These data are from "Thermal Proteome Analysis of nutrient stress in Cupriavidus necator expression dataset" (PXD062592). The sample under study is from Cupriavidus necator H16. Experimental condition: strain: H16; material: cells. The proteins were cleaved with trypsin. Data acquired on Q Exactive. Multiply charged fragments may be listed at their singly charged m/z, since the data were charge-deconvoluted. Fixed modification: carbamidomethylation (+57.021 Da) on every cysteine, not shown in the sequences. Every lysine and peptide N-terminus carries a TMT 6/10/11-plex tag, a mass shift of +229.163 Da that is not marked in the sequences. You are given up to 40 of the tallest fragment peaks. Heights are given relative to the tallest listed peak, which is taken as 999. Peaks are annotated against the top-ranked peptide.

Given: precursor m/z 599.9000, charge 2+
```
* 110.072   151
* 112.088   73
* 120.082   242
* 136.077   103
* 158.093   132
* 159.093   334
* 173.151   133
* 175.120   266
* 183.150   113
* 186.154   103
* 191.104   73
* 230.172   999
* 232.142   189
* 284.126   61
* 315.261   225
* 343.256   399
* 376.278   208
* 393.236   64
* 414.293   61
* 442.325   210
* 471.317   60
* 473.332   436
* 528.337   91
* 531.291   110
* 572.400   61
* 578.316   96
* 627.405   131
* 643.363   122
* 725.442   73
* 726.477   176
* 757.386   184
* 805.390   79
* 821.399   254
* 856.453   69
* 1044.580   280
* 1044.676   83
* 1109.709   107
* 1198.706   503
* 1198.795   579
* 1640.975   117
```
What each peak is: y1+ 376.278 | y2+ 473.332 | y3+ 572.400 | b1+ 343.256 | b2+ 471.317 | b3+ 528.337 | b4+ 627.405 | b5+ 726.477 | a1+ 315.261 | precursor+ 1198.795 | tag ion 230.172
What it could be:
  IQGVVPK 99%
Modifications: only the fixed ones
Mass error: +0.3 ppm
Order taken from the database: none